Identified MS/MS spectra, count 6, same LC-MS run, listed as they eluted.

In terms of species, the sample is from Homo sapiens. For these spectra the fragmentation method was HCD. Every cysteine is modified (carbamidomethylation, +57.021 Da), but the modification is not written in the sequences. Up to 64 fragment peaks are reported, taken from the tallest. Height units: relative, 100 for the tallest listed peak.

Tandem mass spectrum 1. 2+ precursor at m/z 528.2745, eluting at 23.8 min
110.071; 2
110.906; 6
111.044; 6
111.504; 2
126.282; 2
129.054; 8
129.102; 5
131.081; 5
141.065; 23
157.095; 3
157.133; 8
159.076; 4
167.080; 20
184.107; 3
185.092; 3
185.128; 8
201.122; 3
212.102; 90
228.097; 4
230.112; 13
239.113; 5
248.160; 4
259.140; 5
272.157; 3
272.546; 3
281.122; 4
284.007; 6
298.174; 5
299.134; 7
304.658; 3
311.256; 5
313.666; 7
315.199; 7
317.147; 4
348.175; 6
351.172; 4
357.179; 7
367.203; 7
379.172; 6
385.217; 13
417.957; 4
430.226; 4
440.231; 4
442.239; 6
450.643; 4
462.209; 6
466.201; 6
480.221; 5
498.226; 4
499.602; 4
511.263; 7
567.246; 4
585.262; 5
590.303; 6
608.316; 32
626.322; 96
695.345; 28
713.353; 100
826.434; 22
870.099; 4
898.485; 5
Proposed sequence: GTALSPSGHTK
Confidence in the match: 99%
Alternative assignments: none
Matched peaks: 110.071 [imm H], 129.102 [y1-H2O], 131.081 [a2], 141.065 [b2-H2O], 157.095 [internal SP-CO], 157.133 [internal AL-CO], 159.076 [b2], 167.080 [internal SP-H2O], 185.092 [internal SP], 185.128 [internal AL], 201.122 [internal LS], 212.102 [b3-H2O], 230.112 [b3], 239.113 [internal HT], 248.160 [y2], 272.157 [internal ALS], 298.174 [internal LSP], 304.658 [y6-H2O^2], 313.666 [y6^2], 348.175 [y7-H2O^2], 357.179 [y7^2], 367.203 [y3-H2O], 379.172 [internal PSGH], 385.217 [y3], 430.226 [b5], 440.231 [y9-H2O^2], 442.239 [y4], 480.221 [internal PSGHT], 511.263 [y5-H2O], 608.316 [y6-H2O], 626.322 [y6], 695.345 [y7-H2O], 713.353 [y7], 826.434 [y8]

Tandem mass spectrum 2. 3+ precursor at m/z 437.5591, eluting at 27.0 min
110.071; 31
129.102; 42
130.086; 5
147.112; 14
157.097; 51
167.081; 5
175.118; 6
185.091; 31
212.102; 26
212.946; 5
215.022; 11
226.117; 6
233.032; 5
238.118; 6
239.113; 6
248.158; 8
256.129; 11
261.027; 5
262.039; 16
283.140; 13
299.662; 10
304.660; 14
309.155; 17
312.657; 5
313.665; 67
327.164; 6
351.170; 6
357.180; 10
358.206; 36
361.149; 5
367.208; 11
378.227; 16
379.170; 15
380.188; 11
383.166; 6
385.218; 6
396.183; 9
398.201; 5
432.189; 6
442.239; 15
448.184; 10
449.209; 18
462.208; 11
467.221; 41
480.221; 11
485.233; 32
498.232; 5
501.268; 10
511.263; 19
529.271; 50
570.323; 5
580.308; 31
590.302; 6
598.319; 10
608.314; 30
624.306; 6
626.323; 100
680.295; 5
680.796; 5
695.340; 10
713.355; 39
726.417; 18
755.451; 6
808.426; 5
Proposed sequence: SPAGTALSPSGHTK
Confidence in the match: 98%
Alternative assignments: none
Matched peaks: 110.071 [imm H], 129.102 [y1-H2O], 130.086 [y1-NH3], 147.112 [y1], 157.097 [a2], 167.081 [b2-H2O], 185.091 [b2], 226.117 [internal PAG], 238.118 [b3-H2O], 239.113 [internal HT], 248.158 [y2], 256.129 [b3], 304.660 [y6-H2O^2], 313.665 [y6^2], 327.164 [internal PAGT], 357.180 [y7^2], 367.208 [y3-H2O], 379.170 [internal PSGH], 383.166 [internal SGHT], 385.218 [y3], 396.183 [b5-H2O], 398.201 [internal PAGTA], 442.239 [y4], 467.221 [b6-H2O], 480.221 [internal PSGHT], 485.233 [b6], 511.263 [y5-H2O], 529.271 [y5], 570.323 [a7], 580.308 [b7-H2O], 598.319 [b7], 608.314 [y6-H2O], 626.323 [y6], 695.340 [y7-H2O], 713.355 [y7], 808.426 [y8-H2O]

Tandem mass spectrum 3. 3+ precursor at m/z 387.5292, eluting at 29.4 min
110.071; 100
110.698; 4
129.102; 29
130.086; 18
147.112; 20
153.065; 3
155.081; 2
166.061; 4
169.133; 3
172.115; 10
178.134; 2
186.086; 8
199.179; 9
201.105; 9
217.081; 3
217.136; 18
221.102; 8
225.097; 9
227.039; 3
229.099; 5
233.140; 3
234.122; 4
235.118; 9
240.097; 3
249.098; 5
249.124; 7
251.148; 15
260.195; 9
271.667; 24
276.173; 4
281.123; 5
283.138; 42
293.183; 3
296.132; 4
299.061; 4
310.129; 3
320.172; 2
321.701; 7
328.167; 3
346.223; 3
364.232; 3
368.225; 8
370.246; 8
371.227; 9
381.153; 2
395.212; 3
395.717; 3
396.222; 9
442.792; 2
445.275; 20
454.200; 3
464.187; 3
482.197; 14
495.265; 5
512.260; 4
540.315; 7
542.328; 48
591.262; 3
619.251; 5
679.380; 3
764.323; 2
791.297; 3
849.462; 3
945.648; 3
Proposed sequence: HSEQHPGQLK
Confidence in the match: 99%
Alternative assignments: none
Matched peaks: 110.071 [imm H], 129.102 [y1-H2O], 130.086 [y1-NH3], 147.112 [y1], 155.081 [internal PG], 186.086 [internal GQ], 217.081 [internal SE], 225.097 [b2], 235.118 [internal HP], 260.195 [y2], 271.667 [y5^2], 283.138 [internal PGQ], 310.129 [b5^2], 370.246 [y3-H2O], 371.227 [y3-NH3], 396.222 [internal PGQL], 445.275 [y4], 454.200 [a4], 464.187 [b4-H2O], 482.197 [b4], 512.260 [y9^2], 542.328 [y5], 591.262 [a5], 619.251 [b5], 679.380 [y6]

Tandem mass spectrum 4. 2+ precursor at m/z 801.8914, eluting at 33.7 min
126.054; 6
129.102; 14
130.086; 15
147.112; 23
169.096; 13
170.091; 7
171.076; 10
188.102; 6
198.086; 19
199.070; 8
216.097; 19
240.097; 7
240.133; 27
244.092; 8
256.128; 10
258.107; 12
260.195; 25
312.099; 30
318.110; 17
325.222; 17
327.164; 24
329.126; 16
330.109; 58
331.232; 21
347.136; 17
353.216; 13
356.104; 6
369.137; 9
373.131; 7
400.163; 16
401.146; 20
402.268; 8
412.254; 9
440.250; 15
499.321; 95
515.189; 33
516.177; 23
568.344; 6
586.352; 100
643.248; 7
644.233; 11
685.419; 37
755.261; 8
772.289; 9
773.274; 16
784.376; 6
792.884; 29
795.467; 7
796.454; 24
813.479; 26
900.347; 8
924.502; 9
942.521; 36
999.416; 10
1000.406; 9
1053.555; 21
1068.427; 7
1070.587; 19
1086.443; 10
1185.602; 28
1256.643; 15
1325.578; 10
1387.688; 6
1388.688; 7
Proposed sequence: QSMADQEQVSPAAIK
Confidence in the match: 99%
Alternative assignments: none
Matched peaks: 129.102 [y1-H2O], 130.086 [y1-NH3], 147.112 [y1], 169.096 [internal PA], 188.102 [a2], 198.086 [b2-H2O], 199.070 [b2-NH3], 216.097 [b2], 240.097 [internal QE-H2O], 240.133 [internal PAA], 244.092 [internal DQ], 256.128 [internal SPA], 258.107 [internal QE], 260.195 [y2], 318.110 [internal MAD], 327.164 [internal SPAA], 329.126 [b3-H2O], 330.109 [b3-NH3], 331.232 [y3], 347.136 [b3], 353.216 [internal PAAI], 373.131 [internal DQE], 400.163 [b4-H2O], 401.146 [b4-NH3], 402.268 [y4], 499.321 [y5], 515.189 [b5-H2O], 516.177 [b5-NH3], 568.344 [y6-H2O], 586.352 [y6], 643.248 [b6-H2O], 644.233 [b6-NH3], 685.419 [y7], 772.289 [b7-H2O], 773.274 [b7-NH3], 792.884 [p-H2O^2], 795.467 [y8-H2O], 796.454 [y8-NH3], 813.479 [y8], 900.347 [b8-H2O], 924.502 [y9-H2O], 942.521 [y9], 999.416 [b9-H2O], 1000.406 [b9-NH3], 1053.555 [y10-NH3], 1070.587 [y10], 1086.443 [b10-H2O], 1185.602 [y11], 1256.643 [y12], 1325.578 [b13-H2O], 1387.688 [y13], 1388.688 [y13 13C]

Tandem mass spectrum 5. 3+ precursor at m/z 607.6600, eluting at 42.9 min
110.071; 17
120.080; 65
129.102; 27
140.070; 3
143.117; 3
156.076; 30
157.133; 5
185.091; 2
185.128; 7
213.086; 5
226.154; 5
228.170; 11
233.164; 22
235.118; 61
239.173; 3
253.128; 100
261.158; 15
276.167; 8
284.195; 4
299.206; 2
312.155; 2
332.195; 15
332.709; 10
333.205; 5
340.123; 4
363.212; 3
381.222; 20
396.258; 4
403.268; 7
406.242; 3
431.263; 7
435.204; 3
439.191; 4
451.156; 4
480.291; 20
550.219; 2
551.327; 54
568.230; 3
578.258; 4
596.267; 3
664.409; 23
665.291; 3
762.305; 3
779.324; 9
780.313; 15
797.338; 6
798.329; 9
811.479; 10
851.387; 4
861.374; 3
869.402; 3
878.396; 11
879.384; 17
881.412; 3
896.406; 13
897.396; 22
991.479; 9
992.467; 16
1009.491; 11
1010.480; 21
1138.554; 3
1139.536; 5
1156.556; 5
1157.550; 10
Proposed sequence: ETVQHSDVLFLAVKPH as its M+1 isotope
Confidence in the match: 90%
Alternative assignments: none
Matched peaks: 110.071 [imm H], 120.080 [imm F], 156.076 [y1], 157.133 [internal LA-CO], 185.128 [internal LA], 213.086 [b2-H2O], 226.154 [internal KP], 228.170 [internal VK], 233.164 [internal LF-CO], 235.118 [y2-H2O], 253.128 [y2], 261.158 [internal LF], 276.167 [y5^2], 284.195 [internal LAV], 299.206 [internal AVK], 312.155 [b3-H2O], 332.195 [internal FLA], 332.709 [y6^2], 340.123 [internal HSD], 363.212 [y3-H2O], 381.222 [y3], 396.258 [internal AVKP], 406.242 [y7^2], 431.263 [internal FLAV], 439.191 [internal HSDV], 480.291 [y4], 551.327 [y5], 578.258 [b5-NH3], 664.409 [y6], 665.291 [b6-NH3], 779.324 [b7-H2O], 780.313 [b7-NH3], 797.338 [b7], 811.479 [y7], 878.396 [b8-H2O], 879.384 [b8-NH3], 896.406 [b8], 991.479 [b9-H2O], 992.467 [b9-NH3], 1009.491 [b9], 1138.554 [b10-H2O], 1139.536 [b10-NH3], 1156.556 [b10], 1157.550 [b10 13C]

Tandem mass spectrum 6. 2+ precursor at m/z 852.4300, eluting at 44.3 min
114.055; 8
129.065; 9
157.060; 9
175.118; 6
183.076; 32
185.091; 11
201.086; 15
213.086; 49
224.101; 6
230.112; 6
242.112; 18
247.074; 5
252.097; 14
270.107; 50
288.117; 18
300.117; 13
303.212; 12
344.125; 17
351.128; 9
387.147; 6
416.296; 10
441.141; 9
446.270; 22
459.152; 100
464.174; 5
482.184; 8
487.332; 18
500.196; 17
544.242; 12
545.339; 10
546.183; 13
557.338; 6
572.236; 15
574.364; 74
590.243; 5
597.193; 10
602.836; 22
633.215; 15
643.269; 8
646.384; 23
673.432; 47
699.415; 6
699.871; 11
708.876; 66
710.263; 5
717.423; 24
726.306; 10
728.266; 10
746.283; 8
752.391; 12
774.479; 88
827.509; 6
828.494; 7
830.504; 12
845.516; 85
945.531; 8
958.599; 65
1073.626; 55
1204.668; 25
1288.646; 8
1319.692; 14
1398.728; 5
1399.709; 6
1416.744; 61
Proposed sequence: (+42.01)-ASSPDMDLATVSALRK
Confidence in the match: 99%
Alternative assignments: none
Matched peaks: 114.055 [b1], 183.076 [b2-H2O], 185.091 [internal SP], 201.086 [b2], 213.086 [internal PD], 247.074 [internal DM], 270.107 [b3-H2O], 288.117 [b3], 300.117 [internal SPD], 303.212 [y2], 344.125 [internal PDM], 387.147 [internal SSPD], 416.296 [y3], 459.152 [internal PDMD], 482.184 [b5-H2O], 487.332 [y4], 500.196 [b5], 557.338 [y5-NH3], 572.236 [internal PDMDL], 574.364 [y5], 602.836 [y11^2], 643.269 [internal PDMDLA], 673.432 [y6], 699.871 [y13-H2O^2], 708.876 [y13^2], 752.391 [y14^2], 774.479 [y7], 827.509 [y8-H2O], 828.494 [y8-NH3], 845.516 [y8], 958.599 [y9], 1073.626 [y10], 1204.668 [y11], 1319.692 [y12], 1398.728 [y13-H2O], 1399.709 [y13-NH3], 1416.744 [y13]